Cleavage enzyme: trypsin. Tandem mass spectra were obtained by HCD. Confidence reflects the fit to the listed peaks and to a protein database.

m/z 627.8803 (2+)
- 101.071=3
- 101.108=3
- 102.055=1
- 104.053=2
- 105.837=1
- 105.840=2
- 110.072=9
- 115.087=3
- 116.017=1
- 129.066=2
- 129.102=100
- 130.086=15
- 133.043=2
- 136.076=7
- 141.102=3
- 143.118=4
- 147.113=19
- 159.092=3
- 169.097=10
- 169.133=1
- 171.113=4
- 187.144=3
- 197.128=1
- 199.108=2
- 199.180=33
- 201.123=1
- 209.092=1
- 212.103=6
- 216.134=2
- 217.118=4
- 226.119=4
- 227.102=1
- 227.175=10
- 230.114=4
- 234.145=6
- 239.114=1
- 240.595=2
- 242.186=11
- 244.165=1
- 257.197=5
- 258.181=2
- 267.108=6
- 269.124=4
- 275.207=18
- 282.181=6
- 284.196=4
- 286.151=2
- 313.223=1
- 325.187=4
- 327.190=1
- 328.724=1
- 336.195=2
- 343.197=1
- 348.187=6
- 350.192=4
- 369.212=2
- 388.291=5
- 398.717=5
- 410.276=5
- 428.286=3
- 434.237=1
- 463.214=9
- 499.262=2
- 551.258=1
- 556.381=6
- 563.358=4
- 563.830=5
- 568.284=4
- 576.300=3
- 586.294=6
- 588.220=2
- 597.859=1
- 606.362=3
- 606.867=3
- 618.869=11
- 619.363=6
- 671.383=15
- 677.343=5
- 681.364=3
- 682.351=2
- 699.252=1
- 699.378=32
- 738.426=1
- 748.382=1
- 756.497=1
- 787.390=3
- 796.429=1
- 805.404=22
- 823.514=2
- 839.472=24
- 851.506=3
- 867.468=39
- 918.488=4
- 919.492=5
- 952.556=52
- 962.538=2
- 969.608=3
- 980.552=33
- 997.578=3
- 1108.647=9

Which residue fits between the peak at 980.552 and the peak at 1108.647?
The step is 128.095; lysine (K) has residue mass 128.095 and matches it.

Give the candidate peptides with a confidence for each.
ERGGVSLPALKK
Posterior probability: 99%

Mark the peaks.
K immonium: 101.11
a1: 102.06
y1-H2O: 129.10
y1-NH3: 130.09
y1: 147.11
y2-H2O: 257.20
y2-NH3: 258.18
b2-NH3: 269.12
y2: 275.21
int(LPA): 282.18
b2: 286.15
int(ALK): 313.22
b7^2: 350.19
int(SLPA): 369.21
y3: 388.29
b8^2: 398.72
int(PALK): 410.28
y8^2: 428.29
b9^2: 434.24
b5: 499.26
y5: 556.38
y11^2: 563.36
b6-H2O: 568.28
b6: 586.29
precursor-H2O^2: 618.87
precursor-NH3^2: 619.36
a7: 671.38
b7-H2O: 681.36
b7-NH3: 682.35
b7: 699.38
y7: 756.50
b8: 796.43
a9: 839.47
b9: 867.47
a10: 952.56
b10-H2O: 962.54
y10: 969.61
b10: 980.55
b11: 1108.65

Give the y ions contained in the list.
y1, y2, y3, y5, y7, y8, y10 and y11.